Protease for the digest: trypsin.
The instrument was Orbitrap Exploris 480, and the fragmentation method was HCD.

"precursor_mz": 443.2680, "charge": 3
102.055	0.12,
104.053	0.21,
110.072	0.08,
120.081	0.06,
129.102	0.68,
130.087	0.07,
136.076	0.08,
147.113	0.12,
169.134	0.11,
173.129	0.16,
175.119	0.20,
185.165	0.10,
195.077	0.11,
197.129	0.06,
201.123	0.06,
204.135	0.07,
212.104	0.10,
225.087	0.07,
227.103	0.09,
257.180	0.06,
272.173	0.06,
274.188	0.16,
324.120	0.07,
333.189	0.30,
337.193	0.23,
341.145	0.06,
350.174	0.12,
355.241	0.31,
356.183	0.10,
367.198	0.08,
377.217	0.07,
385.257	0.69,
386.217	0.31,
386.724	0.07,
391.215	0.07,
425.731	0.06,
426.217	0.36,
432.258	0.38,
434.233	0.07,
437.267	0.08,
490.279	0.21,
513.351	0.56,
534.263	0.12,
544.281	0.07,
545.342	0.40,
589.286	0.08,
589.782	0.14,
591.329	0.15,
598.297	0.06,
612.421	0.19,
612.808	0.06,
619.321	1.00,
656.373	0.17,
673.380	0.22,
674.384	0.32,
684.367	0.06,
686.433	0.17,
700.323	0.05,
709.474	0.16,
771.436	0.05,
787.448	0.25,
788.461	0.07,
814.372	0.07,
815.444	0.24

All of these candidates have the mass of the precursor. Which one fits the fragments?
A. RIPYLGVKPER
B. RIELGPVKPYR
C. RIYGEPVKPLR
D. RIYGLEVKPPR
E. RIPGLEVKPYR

Result: C, RIYGEPVKPLR.

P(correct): 99%
Peaks accounted for: {"102.055": "Imm-E", "136.076": "Imm-Y", "175.119": "y1", "257.180": "y4^2", "350.174": "b6-NH3^2", "355.241": "y6^2", "385.257": "y3", "437.267": "precursor-H2O^3", "490.279": "b4", "513.351": "y4", "591.329": "a5", "612.421": "y5", "619.321": "b5", "709.474": "y6", "787.448": "a7", "815.444": "b7"}